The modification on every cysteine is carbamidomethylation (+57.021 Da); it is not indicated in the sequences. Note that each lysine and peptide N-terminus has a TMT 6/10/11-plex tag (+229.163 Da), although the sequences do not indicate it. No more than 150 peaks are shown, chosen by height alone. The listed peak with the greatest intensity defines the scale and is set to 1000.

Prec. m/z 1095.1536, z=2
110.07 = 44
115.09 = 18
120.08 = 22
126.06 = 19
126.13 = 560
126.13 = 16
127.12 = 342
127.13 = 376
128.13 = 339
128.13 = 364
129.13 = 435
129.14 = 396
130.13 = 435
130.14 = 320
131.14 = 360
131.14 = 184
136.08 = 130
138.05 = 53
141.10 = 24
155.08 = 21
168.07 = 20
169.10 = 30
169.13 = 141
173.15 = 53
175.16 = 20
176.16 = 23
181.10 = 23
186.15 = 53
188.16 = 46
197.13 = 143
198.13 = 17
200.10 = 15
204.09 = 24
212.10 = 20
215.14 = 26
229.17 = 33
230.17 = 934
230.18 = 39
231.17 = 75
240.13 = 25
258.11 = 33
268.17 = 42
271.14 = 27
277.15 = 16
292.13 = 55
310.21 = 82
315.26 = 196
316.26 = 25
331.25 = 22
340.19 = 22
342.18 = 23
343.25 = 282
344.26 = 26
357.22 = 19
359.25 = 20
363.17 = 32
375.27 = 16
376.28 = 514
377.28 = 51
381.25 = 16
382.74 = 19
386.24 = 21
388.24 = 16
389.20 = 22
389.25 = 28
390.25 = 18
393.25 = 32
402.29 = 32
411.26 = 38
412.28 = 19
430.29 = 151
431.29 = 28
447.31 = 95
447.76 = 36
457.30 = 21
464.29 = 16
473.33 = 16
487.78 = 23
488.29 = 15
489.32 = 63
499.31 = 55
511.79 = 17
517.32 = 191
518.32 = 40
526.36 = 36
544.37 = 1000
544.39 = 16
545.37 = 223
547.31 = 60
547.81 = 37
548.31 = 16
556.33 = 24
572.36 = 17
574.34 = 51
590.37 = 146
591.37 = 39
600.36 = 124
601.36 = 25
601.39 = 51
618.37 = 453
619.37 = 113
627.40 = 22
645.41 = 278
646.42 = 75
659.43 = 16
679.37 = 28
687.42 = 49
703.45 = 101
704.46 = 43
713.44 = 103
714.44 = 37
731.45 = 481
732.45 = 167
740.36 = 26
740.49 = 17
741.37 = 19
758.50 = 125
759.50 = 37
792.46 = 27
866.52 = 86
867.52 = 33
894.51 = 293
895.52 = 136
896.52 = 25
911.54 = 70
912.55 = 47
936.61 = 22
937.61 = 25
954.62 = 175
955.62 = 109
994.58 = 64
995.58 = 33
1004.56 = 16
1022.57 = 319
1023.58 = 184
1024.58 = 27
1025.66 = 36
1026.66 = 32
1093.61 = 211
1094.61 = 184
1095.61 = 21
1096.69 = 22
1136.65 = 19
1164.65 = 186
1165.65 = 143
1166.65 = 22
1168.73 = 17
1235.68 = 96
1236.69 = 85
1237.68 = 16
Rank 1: ISSTLYQAAAPVLTPAK (confidence 0.99)
Mods: only the fixed ones; Chemical formula: C95[13C]8H171N21[15N]2O28; Calculated monoisotopic mass: 2188.2873 Da; Precursor error: +2.4 ppm; Explained intensity: 88%; Bonds covered: 14 of 16; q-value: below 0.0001; Source protein: Dolichyl-diphosphooligosaccharide--protein glycosyltransferase subunit KCP2 (KRTCAP2, Q8N6L1); Residues: 111-127; Protein's organism: Homo sapiens; Order taken from the database: P11-V12
Assignments: y1 376.28; y2 447.31; y3 544.37; y4 645.41; y5 758.50; y7 954.62; y8 1025.66; b1 343.25; b2 430.29; b3 517.32; b4 618.37; b5 731.45; b6 894.51; b7 1022.57; b9 1164.65; b10 1235.68; y1-17 359.25; y3-18 526.36; y4-18 627.40; y5-18 740.49; y7-18 936.61; b2-18 412.28; b3-18 499.31; b4-18 600.36; b5-18 713.44; b7-18 1004.56; a1 315.26; a2 402.29; a3 489.32; a4 590.37; a5 703.45; a6 866.52; a7 994.58; a9 1136.65; internal AP-28 141.10; internal AP 169.10; internal PV-28 169.13; internal PV 197.13; internal QA 200.10; internal TL 215.14; internal AAP 240.13; internal APV 268.17; internal QAA 271.14; internal LY 277.15; internal YQ 292.13; internal PVL 310.21; internal QAAA 342.18; internal YQA 363.17; internal APVL 381.25; internal SSTL 389.20; internal PVLT 411.26; immonium Y 136.08; tag ion 230.17; tag reporter 126.13; tag reporter 126.13; tag reporter 127.12; tag reporter 127.13; tag reporter 128.13; tag reporter 128.13; tag reporter 129.13; tag reporter 129.14; tag reporter 130.13; tag reporter 130.14; tag reporter 131.14; tag reporter 131.14; internal PV 13C 198.13; tag ion 13C 231.17; a1 13C 316.26; b1 13C 344.26; y1 13C 377.28; b2 13C 431.29; b3 13C 518.32; y3 13C 545.37; a4 13C 591.37; b4-18 13C 601.36; b4 13C 619.37; y4 13C 646.42; a5 13C 704.46; b5-18 13C 714.44; b5 13C 732.45; y5 13C 759.50; a6 13C 867.52; b6 13C 895.52; b6 13C2 896.52; y7-18 13C 937.61; y7 13C 955.62; a7 13C 995.58; b7 13C 1023.58; b7 13C2 1024.58; y8 13C 1026.66; b9 13C 1165.65; b9 13C2 1166.65; b10 13C 1236.69; b10 13C2 1237.68

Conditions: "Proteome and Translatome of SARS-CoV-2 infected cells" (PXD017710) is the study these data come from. Sample from Homo sapiens. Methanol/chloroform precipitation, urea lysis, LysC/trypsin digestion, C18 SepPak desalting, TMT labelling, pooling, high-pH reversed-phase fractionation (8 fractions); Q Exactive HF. Conditions of this sample: run type: fraction series; material: cells; fraction: 7. Protease for the digest: trypsin. Measured on Q Exactive HF (HCD).